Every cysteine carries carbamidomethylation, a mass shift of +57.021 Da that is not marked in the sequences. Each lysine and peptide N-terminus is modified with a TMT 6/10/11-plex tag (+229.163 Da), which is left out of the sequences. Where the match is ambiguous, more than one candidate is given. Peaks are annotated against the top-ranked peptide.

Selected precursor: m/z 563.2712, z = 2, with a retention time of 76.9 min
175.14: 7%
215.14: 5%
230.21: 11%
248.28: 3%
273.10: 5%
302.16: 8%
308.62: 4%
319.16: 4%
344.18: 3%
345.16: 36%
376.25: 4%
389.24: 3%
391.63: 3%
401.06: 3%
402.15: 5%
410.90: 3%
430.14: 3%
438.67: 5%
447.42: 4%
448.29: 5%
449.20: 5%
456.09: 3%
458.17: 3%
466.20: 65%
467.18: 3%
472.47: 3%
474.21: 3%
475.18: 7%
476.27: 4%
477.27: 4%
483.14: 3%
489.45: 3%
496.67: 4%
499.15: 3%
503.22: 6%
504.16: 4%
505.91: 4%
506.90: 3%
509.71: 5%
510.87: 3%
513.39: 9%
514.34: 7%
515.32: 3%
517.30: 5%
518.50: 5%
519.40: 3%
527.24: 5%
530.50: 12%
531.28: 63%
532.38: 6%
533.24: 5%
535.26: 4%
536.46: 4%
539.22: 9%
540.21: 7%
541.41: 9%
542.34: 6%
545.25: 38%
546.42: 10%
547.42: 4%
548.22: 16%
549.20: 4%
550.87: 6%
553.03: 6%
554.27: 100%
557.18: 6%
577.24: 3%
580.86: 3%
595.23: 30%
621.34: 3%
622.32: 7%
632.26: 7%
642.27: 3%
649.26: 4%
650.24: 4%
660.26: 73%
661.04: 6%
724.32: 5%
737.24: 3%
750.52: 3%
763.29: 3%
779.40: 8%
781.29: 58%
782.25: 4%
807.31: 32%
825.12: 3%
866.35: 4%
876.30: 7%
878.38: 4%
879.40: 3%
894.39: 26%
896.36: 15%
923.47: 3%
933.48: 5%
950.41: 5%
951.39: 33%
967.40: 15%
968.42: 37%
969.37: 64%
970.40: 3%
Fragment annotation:
ion	m/z
precursor-H2O++	554.27
b4	660.26
y4	466.20
b3	531.28
y7	781.29
b1	345.16
b7	951.39
b5	807.31
y5	595.23
b6	894.39
y1	175.14
b3 iso1	532.38
a3	503.22
y4-NH3	449.20
y6	724.32
b2	402.15
y7 iso1	782.25
y3	319.16
y5-H2O	577.24
y4 iso1	467.18
b4-H2O	642.27
y7-H2O	763.29
Peptide candidates:
  DGEEFSGR (0.99)
Chemical formula: C44[13C]4H73N12[15N]O18; Cleavages seen: 7 of 7; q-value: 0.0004; Protein: Cytochrome P450 (Cyp2c55, F1LM03); Taxon: Rattus norvegicus; Measured neutral mass: 1124.528 Da; Stretches of unproven order: none

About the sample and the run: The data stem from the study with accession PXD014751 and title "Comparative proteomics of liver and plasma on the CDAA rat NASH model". Species of origin: Rattus norvegicus. Sample conditions: strain: Han Wistar (RjHan:WI); time: 12 weeks on diet; diet: CDAA and CSAA animals mixed in one TMT plex. Protease for the digest: trypsin. Which instrument and fragmentation? Orbitrap Fusion Lumos and CID. Fragment masses are of low resolution, good to about 0.5 m/z.